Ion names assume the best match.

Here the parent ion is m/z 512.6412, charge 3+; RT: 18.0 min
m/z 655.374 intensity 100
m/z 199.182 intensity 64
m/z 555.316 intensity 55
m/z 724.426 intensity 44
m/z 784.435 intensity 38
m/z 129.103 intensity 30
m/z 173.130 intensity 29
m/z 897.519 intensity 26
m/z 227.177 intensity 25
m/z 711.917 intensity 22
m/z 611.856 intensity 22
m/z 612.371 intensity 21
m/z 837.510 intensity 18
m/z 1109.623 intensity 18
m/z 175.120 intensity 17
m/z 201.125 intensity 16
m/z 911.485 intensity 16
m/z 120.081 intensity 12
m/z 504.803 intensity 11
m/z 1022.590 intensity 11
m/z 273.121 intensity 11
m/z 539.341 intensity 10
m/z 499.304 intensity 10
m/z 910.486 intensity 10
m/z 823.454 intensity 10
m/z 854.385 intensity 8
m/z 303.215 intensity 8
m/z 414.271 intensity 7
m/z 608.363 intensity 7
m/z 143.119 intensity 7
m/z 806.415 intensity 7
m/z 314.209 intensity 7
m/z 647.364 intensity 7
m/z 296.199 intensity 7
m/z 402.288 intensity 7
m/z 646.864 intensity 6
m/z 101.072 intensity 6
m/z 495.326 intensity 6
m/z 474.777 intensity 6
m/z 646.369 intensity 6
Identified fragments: 175.120 = y_1 | 303.215 = y_2 | 402.288 = y_3 | 539.341 = y_4 | 724.426 = y_6 | 837.510 = y_7 | 1022.590 = y_9 | 1109.623 = y_10 | 555.316 = y_10 2+ | 611.856 = y_11 2+ | 655.374 = y_12 2+ | 711.917 = y_13 2+ | 227.177 = b_2 | 314.209 = b_3 | 474.777 = y_8-NH3 2+ | 646.369 = y_12-H2O 2+ | 646.864 = y_12-NH3 2+ | 296.199 = b_3-H2O | 199.182 = a_2 | 173.130 = internal LS-CO | 201.125 = internal LS | 273.121 = internal SGQ | 101.072 = immonium Q | 647.364 = y_12-NH3 2+ 13C
Peptide: ILSLSGQIGQHVKR - almost certain, 99%
PTMs: none; Calculated monoisotopic mass: 1534.8944 Da; Precursor error: +4.8 ppm; Explained intensity: 70%; Bonds covered: 11 of 13; Protein: HlyD family secretion protein (C3Y92_01720, A0A4P6HHR7); Location: 64-77; Observed mass: 1534.902 Da; Residues whose order the peaks leave open: G6-Q7, G9-Q10

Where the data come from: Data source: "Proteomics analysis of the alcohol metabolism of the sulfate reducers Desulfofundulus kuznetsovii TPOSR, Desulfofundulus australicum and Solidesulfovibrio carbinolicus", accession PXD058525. The sample: material: cells; genotype: wild type; treatment: electron donor: ethanol; dose: 20 mM; medium: sulfate basal medium with cobalt and vitamin B12; time: mid-exponential phase. The peptides result from digestion with trypsin. The fragmentation method was HCD, and the measurements were made on Orbitrap Exploris 480.